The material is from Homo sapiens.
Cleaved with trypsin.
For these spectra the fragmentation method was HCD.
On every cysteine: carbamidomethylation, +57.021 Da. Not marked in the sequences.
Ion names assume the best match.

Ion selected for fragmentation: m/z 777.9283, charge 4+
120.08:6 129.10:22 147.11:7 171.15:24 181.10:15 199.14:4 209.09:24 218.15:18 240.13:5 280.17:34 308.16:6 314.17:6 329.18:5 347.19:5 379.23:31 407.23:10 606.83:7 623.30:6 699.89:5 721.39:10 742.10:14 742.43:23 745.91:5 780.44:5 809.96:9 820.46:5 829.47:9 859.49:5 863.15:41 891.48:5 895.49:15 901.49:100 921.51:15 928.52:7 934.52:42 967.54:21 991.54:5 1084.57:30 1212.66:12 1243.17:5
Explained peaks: 147.11 is y1, 218.15 is y2, 347.19 is y3, 721.39 is y6, 820.46 is y7, 921.51 is y8, 1084.57 is y9, 1212.66 is y10, 606.83 is y10²⁺, 699.89 is y12²⁺, 742.10 is y19³⁺, 780.44 is y20³⁺, 829.47 is y21³⁺, 863.15 is y22³⁺, 901.49 is y23³⁺, 934.52 is y24³⁺, 967.54 is y25³⁺, 209.09 is b2, 308.16 is b3, 407.23 is b4, 623.30 is b6, 129.10 is y1-H2O, 329.18 is y3-H2O, 1243.17 is b22-NH3²⁺, 181.10 is a2, 280.17 is a3, 379.23 is a4, 171.15 is internal VV-CO, 199.14 is internal VV, 314.17 is internal VVD, 120.08 is F immonium, 742.43 is y19³⁺+i
Putative peptide: (-17.03)-QPVVDTFDIRILMAKSVKYTVNFLEAK (99%)
Modified residues: cyclisation to pyroglutamate on the N-terminus
Molecular formula: C144H230N34O40S
Precursor error: +3.6 ppm
Intensity explained: 91%
Backbone bonds with an ion: 16 of 26
Source protein: Histone-arginine methyltransferase CARM1 (CARM1, Q86X55)
Residues: 337-363
Species: Homo sapiens
Residues whose order the peaks leave open: Q1-P2, I9-K15, S16-V17, N22-L24